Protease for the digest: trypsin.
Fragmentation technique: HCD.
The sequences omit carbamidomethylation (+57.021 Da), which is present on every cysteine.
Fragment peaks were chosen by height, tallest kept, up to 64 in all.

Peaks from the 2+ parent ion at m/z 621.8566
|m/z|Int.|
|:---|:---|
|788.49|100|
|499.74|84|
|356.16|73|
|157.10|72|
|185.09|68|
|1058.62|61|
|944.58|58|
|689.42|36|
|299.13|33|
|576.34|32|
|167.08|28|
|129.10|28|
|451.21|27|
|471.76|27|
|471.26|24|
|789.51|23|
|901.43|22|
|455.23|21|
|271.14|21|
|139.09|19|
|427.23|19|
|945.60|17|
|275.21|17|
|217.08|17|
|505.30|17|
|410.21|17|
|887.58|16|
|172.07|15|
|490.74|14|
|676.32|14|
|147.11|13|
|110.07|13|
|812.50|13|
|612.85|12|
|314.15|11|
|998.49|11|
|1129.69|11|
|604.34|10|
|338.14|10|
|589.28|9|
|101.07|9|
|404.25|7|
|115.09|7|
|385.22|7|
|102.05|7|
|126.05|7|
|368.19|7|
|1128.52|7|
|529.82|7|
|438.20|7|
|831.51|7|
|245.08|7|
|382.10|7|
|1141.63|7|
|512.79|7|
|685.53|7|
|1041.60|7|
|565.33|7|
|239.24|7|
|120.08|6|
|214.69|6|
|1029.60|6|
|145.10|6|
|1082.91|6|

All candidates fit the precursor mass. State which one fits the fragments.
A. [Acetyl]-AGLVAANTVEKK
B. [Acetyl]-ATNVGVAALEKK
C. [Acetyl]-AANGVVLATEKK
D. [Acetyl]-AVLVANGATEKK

C. Matching b and y ions: 4 for A, 4 for B, 15 for C and 6 for D.

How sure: 0.99
Assignments: 147.11 y1, 275.21 y2, 404.25 y3, 505.30 y4, 576.34 y5, 689.42 y6, 788.49 y7, 944.58 y9, 1058.62 y10, 529.82 y10^2+, 565.33 y11^2+, 185.09 b2, 299.13 b3, 356.16 b4, 455.23 b5, 129.10 y1-H2O, 1041.60 y10-NH3, 167.08 b2-H2O, 338.14 b4-H2O, 438.20 b5-NH3, 157.10 a2, 271.14 a3, 427.23 a5, 612.85 precursor-H2O^2+, 172.07 internal NG, 102.05 Imm-E